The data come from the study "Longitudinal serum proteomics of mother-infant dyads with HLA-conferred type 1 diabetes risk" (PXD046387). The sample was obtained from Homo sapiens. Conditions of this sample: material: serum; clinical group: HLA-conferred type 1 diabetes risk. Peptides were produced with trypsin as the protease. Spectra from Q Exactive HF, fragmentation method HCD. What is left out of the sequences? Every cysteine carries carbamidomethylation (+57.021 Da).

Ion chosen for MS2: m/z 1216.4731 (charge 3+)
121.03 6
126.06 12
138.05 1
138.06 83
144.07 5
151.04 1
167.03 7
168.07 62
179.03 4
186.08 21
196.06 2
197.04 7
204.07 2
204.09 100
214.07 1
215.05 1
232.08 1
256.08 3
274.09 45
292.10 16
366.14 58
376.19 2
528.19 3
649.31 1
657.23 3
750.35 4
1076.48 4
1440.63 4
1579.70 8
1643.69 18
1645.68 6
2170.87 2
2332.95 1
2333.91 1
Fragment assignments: {"138.06": "HexNAc fragment oxonium", "144.07": "HexNAc fragment oxonium", "168.07": "HexNAc-2H2O oxonium", "186.08": "HexNAc-H2O oxonium", "204.09": "HexNAc oxonium", "274.09": "NeuAc-H2O oxonium", "292.10": "NeuAc oxonium", "366.14": "HexHexNAc oxonium", "376.19": "y3", "528.19": "Hex2HexNAc oxonium", "649.31": "y5", "657.23": "HexHexNAcNeuAc oxonium", "750.35": "y6", "1440.63": "Y0", "1643.69": "Y1", "2170.87": "Y4", "2332.95": "Y5"}
Assignment: M(+15.99)DGASN(+2204.77)VTCINSR at M+2 - 0.90
Mods: oxidation on M1 and an N-glycan of composition HexNAc4Hex5NeuAc2 on N6
Elemental formula: C138H229N25O84S2
Calculated mass: 3644.3858 Da
Bond coverage: 3 of 12
Source protein: Complement factor H (CFH, P08603)
Location: 1024-1036
Observed mass: 3646.397 Da (M+2 peak)